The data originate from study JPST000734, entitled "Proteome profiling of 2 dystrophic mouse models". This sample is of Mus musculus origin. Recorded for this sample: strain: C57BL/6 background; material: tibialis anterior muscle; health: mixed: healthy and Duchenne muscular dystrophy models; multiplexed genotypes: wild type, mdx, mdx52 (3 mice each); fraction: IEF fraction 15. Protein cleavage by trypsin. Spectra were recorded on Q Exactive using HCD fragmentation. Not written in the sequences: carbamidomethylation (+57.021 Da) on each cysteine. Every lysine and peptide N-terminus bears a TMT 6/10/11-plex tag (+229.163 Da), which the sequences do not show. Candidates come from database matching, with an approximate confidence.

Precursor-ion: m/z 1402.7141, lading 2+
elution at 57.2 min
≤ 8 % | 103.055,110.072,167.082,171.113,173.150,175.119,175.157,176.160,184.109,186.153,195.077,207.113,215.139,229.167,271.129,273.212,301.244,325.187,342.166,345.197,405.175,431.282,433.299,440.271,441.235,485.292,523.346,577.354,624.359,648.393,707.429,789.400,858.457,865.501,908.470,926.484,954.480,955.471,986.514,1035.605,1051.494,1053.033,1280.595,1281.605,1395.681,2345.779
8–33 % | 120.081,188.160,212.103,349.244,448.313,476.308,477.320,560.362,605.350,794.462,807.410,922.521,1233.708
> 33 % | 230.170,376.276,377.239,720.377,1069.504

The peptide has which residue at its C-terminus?
K, lysine.

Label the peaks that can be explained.
376.276 = y1 +K, 477.320 = y2 +T, 624.359 = y3 +M(+15.99), 858.457 = y5 +SF, 986.514 = y7 +GA, 377.239 = b1 +F, 476.308 = b2 +V, 605.350 = b3 +E, 720.377 = b4 +D, 807.410 = b5 +S, 954.480 = b6 +F, 1069.504 = b7 +D, 1280.595 = b9 +PN, 560.362 = y3-CH4SO, 707.429 = y4-CH4SO, 794.462 = y5-CH4SO, 865.501 = y6-CH4SO, 922.521 = y7-CH4SO, 1035.605 = y8-CH4SO, 1233.708 = y10-CH4SO, 789.400 = b5-H2O, 1051.494 = b7-H2O, 349.244 = a1, 448.313 = a2, 577.354 = a3, 926.484 = a6, 171.113 = internal-IG, 184.109 = internal-PN-CO, 212.103 = internal-PN, 215.139 = internal-TI, 325.187 = internal-PNI, 120.081 = Imm-F, 230.170 = tag ion

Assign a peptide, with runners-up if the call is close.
{"FVEDSFDPNINPTIGASFM(+15.99)TK": "high, 99%"}